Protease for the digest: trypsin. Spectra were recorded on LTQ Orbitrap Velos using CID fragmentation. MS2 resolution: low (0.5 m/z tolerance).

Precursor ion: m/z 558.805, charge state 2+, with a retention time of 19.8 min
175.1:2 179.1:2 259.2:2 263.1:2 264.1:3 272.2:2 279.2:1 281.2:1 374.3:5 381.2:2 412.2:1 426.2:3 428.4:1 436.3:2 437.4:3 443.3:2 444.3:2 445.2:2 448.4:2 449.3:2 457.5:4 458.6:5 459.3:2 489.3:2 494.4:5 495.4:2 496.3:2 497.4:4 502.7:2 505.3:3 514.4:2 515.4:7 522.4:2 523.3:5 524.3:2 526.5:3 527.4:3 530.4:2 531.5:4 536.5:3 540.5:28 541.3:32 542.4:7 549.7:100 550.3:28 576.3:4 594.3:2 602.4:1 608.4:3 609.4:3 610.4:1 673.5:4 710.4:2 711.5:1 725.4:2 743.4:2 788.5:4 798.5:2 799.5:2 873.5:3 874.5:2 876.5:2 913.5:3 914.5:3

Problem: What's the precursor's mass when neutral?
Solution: M = (m/z − 1.00728) × 2 = 1115.595 Da.

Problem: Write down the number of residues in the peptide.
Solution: Residue count: 10.

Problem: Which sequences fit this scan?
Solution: EAKDALDKAR - 0.99

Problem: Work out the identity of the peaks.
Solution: y1+ at 175.1; y3+ at 374.3; y6+ at 673.5; y7+ at 788.5; y9++ at 494.4; b5+ at 515.4; b7+ at 743.4; b4-H2O+ at 426.2; b5-H2O+ at 497.4; b7-H2O+ at 725.4; precursor-H2O++ at 549.7